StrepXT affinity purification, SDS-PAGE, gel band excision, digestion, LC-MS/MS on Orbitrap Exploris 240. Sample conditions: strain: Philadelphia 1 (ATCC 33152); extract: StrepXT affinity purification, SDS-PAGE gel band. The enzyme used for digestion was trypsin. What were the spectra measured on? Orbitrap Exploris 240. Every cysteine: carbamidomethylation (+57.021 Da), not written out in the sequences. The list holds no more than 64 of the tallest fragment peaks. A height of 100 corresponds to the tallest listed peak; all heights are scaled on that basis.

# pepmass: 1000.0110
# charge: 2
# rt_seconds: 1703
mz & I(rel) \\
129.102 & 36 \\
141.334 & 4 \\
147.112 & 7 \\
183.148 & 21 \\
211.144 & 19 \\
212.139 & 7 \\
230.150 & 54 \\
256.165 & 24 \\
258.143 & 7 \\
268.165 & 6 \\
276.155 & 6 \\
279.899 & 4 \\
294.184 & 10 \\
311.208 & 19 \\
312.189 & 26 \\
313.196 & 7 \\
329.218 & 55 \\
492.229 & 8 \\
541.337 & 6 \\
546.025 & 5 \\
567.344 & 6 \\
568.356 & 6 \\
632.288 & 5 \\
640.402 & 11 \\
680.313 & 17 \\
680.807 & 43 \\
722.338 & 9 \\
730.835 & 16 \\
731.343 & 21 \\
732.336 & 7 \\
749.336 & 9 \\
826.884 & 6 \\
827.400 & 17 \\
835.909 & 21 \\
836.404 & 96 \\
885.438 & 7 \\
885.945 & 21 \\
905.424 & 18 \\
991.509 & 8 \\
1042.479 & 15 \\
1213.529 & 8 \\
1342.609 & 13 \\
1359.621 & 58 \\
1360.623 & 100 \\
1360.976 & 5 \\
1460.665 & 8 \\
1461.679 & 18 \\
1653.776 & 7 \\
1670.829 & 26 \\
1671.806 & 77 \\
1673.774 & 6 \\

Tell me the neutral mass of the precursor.
1998.007 Da, calculated as (m/z − 1.00728) × 2.

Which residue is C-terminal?
It is lysine (K).

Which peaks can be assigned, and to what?
147.112: y1, 276.155: y2, 492.229: y4, 749.336: y6, 905.424: y8, 1042.479: y9, 1359.621: y12, 680.313: y12^2, 1460.665: y13, 730.835: y13^2, 835.909: y15^2, 885.438: y16^2, 230.150: b2, 329.218: b3, 640.402: b6, 129.102: y1-H2O, 258.143: y2-H2O, 1653.776: y15-NH3, 212.139: b2-H2O, 311.208: b3-H2O, 312.189: b3-NH3, 183.148: internal PL-CO, 211.144: internal PL, 731.343: y13^2 isotope

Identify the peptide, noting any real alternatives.
TKVPLTPGYHGVEQSEEK - 0.99

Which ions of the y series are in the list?
y1, y2, y4, y6, y8, y9, y12, y13, y15 and y16.

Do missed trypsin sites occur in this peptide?
1 missed, following K2.